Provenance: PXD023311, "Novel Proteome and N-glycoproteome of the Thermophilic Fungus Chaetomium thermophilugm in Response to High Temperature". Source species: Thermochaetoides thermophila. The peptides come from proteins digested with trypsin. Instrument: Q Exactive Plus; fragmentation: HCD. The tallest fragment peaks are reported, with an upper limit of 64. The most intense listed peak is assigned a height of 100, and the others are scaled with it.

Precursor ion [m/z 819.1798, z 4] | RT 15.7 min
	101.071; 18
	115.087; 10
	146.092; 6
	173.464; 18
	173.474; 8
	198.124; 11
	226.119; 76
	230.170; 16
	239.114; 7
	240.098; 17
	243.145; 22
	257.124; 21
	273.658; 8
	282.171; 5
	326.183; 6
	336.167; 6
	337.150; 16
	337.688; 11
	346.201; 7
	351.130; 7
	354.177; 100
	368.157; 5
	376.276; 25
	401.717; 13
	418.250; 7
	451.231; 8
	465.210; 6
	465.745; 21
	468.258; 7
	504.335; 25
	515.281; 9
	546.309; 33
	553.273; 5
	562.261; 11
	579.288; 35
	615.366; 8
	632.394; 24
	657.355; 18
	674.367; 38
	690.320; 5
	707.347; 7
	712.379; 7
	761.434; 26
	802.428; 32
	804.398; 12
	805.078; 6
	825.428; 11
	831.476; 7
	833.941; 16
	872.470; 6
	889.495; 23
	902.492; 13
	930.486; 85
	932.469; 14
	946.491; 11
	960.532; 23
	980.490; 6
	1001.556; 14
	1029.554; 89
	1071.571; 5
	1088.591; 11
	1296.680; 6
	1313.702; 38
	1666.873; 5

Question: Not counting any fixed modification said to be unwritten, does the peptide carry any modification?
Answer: Yes, it has a TMT 6/10/11-plex tag on the N-terminus and a TMT 6/10/11-plex tag on K24.

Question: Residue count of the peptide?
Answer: 24 residues.

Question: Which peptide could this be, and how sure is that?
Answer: [TMT6plex]-TSQQQQVPQQPQPQQPQQAQEQQK[TMT6plex]
How sure: 99%
Lower-ranked matches: none in contention

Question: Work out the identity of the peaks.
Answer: {"376.276": "y1", "504.335": "y2", "632.394": "y3", "761.434": "y4", "889.495": "y5", "960.532": "y6", "1088.591": "y7", "1313.702": "y9", "657.355": "y9(2+)", "1666.873": "y12", "833.941": "y12(2+)", "946.491": "y14(2+)", "418.250": "b2", "546.309": "b3", "674.367": "b4", "802.428": "b5", "930.486": "b6", "1029.554": "b7", "615.366": "y3-17", "872.470": "y5-17", "1071.571": "y7-17", "1296.680": "y9-17", "712.379": "y10-18(2+)", "825.428": "y12-17(2+)", "902.492": "a6", "1001.556": "a7", "198.124": "internal-PQ-28", "226.119": "internal-PQ", "257.124": "internal-QQ", "354.177": "internal-PQQ", "451.231": "internal-PQQP", "553.273": "internal-PQQAQ", "579.288": "internal-PQQPQ", "707.347": "internal-PQQPQQ", "101.071": "imm(Q)", "230.170": "intact tag"}

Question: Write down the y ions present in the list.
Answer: y1, y2, y3, y4, y5, y6, y7, y9, y12 and y14.